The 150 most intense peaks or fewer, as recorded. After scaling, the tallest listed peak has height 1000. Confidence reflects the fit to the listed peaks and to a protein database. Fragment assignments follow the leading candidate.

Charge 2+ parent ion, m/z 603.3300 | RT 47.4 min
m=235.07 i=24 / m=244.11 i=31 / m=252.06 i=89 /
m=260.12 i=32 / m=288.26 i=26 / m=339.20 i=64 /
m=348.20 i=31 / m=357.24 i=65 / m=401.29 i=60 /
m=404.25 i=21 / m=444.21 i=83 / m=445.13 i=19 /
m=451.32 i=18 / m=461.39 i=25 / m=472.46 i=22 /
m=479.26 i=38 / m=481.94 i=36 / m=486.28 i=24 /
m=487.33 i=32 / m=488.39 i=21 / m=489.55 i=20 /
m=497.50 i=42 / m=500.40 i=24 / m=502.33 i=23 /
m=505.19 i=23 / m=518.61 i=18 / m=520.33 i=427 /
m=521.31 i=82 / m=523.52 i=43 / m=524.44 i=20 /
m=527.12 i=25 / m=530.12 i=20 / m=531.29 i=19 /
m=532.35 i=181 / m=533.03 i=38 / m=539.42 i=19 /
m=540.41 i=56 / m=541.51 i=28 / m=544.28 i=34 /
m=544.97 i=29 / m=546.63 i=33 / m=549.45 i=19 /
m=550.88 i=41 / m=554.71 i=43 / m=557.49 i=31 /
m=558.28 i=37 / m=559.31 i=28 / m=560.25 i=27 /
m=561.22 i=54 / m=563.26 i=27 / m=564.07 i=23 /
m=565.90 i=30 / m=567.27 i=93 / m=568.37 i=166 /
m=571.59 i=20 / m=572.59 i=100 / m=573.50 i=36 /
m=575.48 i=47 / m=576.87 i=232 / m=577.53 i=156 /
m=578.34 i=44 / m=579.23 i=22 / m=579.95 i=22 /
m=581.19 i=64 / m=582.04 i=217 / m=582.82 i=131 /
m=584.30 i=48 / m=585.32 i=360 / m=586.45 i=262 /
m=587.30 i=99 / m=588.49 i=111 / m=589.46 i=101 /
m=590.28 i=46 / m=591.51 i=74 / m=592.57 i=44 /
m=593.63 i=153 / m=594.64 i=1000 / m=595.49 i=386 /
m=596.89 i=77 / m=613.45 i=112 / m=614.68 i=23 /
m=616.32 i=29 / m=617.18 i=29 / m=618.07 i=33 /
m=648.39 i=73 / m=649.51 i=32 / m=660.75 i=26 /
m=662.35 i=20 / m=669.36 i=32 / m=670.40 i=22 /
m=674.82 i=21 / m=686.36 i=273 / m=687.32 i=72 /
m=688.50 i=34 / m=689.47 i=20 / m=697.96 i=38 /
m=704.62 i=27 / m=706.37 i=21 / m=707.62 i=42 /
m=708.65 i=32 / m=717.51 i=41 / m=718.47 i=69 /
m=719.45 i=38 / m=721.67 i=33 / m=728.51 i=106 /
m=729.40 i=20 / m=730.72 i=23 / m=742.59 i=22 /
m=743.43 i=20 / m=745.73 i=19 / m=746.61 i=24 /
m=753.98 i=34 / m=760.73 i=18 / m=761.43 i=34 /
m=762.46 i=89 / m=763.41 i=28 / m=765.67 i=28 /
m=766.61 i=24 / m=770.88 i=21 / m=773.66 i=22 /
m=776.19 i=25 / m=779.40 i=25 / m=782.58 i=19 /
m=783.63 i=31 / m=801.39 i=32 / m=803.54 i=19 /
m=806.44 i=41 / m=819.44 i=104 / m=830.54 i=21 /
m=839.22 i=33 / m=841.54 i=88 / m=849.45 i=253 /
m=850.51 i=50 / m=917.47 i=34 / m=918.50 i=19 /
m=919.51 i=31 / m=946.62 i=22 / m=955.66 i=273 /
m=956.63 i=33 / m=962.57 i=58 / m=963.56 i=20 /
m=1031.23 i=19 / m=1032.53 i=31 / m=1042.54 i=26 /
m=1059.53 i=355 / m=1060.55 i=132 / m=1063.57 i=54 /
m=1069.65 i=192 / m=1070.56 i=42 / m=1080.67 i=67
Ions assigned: [(260.12, "y2 +IK"), (520.33, "y4 +PY"), (648.39, "y5 +Q"), (762.46, "y6 +N"), (849.45, "y7 +S"), (962.57, "y8 +L"), (1063.57, "y9 +T"), (532.35, "y9++"), (244.11, "b2 +(carb)-VT"), (357.24, "b3 +L"), (444.21, "b4 +S"), (558.28, "b5 +N"), (686.36, "b6 +Q"), (1059.53, "b9 +PYI"), (339.20, "b3-H2O"), (669.36, "b6-NH3"), (1042.54, "b9-NH3"), (594.64, "precursor-H2O++"), (445.13, "b4 M+1"), (521.31, "y4 M+1"), (649.51, "y5 M+1"), (687.32, "b6 M+1"), (763.41, "y6 M+1"), (850.51, "y7 M+1"), (963.56, "y8 M+1"), (1060.55, "b9 M+1")]
Rank 1: (carb)-VTLSNQPYIK
How sure: highly likely
Calculated monoisotopic mass: 1204.6452 Da
Mass error: +0.2 ppm
Bond coverage: 8 of 9
From protein: Thy-1 membrane glycoprotein (Thy1, P01831)
Protein's organism: Mus musculus
Observed mass: 1204.645 Da
Order not shown by the fragments: P7-Y8

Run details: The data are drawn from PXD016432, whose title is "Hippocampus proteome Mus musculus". Source species: Mus musculus. Cleaved with trypsin. Instrument = Orbitrap Fusion ETD; fragmentation = CID. Low-resolution MS/MS; allow 0.5 m/z on fragment masses.